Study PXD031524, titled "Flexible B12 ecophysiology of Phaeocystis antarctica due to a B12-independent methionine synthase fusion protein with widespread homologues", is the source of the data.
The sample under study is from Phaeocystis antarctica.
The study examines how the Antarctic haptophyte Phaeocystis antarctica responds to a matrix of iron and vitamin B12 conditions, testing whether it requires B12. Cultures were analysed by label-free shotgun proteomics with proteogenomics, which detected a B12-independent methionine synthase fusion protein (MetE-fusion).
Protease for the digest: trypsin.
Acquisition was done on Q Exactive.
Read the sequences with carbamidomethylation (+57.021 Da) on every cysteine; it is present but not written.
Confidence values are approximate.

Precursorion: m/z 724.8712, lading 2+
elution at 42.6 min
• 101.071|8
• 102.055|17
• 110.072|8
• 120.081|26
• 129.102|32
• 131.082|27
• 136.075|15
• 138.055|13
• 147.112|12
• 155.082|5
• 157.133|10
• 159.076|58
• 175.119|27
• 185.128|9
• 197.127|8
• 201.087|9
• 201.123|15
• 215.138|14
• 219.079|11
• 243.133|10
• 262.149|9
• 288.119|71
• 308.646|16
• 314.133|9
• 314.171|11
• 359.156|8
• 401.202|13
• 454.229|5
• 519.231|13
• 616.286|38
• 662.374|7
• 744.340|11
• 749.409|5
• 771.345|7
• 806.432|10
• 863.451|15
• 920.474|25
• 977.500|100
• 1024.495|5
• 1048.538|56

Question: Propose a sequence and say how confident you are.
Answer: SAELAGGGGSSSLLSR (prob. 99%)

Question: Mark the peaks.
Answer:
imm(E)	102.055
a2	131.082
int(LA-CO)	157.133
b2	159.076
y1	175.119
int(LA)	185.128
int(AE)	201.087
int(SL)	201.123
int(EL-CO)	215.138
int(EL)	243.133
y2	262.149
b3	288.119
int(AEL)	314.171
b4	401.202
b5-H2O	454.229
y6	662.374
y7	749.409
y8	806.432
y9	863.451
y10	920.474
y11	977.500
y12	1048.538

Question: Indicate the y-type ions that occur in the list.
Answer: y1, y2, y6, y7, y8, y9, y10, y11 and y12.

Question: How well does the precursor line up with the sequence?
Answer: The error is +0.8 ppm, given a calculated m/z of 724.8706.

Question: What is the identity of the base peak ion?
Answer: The peak at m/z 977.500 is the ion y11, which here means the last 11 residues (GGGGSSSLLSR), charge 1+.

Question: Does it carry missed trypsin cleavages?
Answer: The peptide contains none.